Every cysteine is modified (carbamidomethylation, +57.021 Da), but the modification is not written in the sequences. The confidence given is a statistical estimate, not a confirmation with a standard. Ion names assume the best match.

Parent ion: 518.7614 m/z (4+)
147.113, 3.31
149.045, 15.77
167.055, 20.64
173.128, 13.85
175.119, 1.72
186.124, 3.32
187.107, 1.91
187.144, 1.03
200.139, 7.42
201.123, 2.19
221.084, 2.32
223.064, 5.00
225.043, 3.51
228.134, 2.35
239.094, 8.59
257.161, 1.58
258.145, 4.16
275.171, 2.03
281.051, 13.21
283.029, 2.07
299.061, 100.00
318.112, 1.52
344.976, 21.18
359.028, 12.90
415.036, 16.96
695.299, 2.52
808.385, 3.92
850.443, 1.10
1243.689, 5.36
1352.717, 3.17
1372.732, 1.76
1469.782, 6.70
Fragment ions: 147.113 [y1], 1243.689 [y10], 1372.732 [y11], 1469.782 [y12], 318.112 [b3]
Top hit: MADVADPEVESRPQRFPK (confidence 90%)
Molecular formula: C89H142N26O29S; Precursor mass error: +0.4 ppm; Share of listed intensity explained: 6%; Bonds covered: 5 of 17; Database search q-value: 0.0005; Source protein: DeHydrogenases, Short chain (C30G12.2, Q09486); Position in protein: 12-29; Taxon: Caenorhabditis elegans

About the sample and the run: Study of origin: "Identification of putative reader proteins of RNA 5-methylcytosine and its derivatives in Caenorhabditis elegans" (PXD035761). The biological source of the sample is Caenorhabditis elegans. Experimental condition: material: whole worm lysate, RNA bait pulldown; time: gravid adult; medium: NGM plates with E. coli HB101. Protein digestion was performed with trypsin. Acquired on Q Exactive. Multiply charged fragments may be listed at their singly charged m/z, since the data were charge-deconvoluted.